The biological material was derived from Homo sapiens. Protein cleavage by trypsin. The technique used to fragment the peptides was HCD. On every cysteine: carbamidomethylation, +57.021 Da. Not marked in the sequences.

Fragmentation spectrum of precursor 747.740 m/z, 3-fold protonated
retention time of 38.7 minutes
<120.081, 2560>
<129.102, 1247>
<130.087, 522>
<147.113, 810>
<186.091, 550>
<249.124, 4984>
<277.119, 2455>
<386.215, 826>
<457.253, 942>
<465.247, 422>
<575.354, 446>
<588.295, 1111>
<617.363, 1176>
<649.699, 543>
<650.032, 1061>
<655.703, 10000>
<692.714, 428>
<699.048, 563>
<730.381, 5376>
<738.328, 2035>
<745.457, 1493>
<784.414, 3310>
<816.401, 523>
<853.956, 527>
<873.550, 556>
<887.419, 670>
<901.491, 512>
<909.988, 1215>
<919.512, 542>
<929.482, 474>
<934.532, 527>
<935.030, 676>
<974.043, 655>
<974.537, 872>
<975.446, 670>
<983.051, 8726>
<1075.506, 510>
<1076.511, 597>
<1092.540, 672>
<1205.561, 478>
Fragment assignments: 120.081 Imm-F, 129.102 y1-H2O, 130.087 y1-NH3, 147.113 y1, 249.124 a2, 277.119 b2, 386.215 int. TQR, 575.354 y10^2, 617.363 y6, 655.703 y17^3, 745.457 y7, 816.401 b7, 873.550 y8, 934.532 y16^2, 935.030 y16^2 13C, 974.043 y17-H2O^2, 974.537 y17-NH3^2, 983.051 y17^2
Sequence: FEPGTQRFELYKKAQASLK - 90%
PTMs: none
Formula: C103H161N27O29
Protein: MOB kinase activator 3C (MOB3C, Q70IA8)
Protein positions: 21-39
Species: Homo sapiens
Precursor neutral mass: 2240.198 Da